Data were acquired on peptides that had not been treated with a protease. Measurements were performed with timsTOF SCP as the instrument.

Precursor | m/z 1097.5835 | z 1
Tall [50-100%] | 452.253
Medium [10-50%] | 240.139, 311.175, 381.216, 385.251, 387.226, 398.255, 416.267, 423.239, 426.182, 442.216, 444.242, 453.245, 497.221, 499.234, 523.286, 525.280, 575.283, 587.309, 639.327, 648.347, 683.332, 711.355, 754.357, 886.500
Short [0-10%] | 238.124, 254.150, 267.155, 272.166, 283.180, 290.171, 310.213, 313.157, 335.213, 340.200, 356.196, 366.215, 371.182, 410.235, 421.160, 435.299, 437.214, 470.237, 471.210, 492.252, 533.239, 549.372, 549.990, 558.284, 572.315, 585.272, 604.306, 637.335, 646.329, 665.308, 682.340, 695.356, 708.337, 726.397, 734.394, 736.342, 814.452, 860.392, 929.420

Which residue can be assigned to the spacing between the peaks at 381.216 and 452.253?
The match is alanine (A): gap 71.037, residue mass 71.037.

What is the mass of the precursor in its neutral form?
Take the m/z, subtract 1.00728, multiply what remains by 1, and you get 1096.576 Da.

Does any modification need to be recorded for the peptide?
Yes, the peptide carries acetylation on the N-terminus.

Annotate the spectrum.
290.171 [y3 +SAL], 387.226 [y4 +P], 444.242 [y5 +G], 575.283 [y6 +M], 646.329 [y7 +A], 381.216 [b4], 452.253 [b5 +A], 523.286 [b6 +A], 711.355 [b8 +MG], 272.166 [y3-H2O], 240.139 [PAA internal], 311.175 [PAAA internal], 313.157 [GPSA internal], 442.216 [PAAAM internal], 499.234 [PAAAMG internal]

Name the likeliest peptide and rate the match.
[Acetyl]-AVPAAAMGPSAL
Est. probability: 99%

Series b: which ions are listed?
b4, b5, b6 and b8.

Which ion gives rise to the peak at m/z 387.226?
The identity of the m/z 387.226 peak is y4: the last 4 residues (PSAL), charge 1+.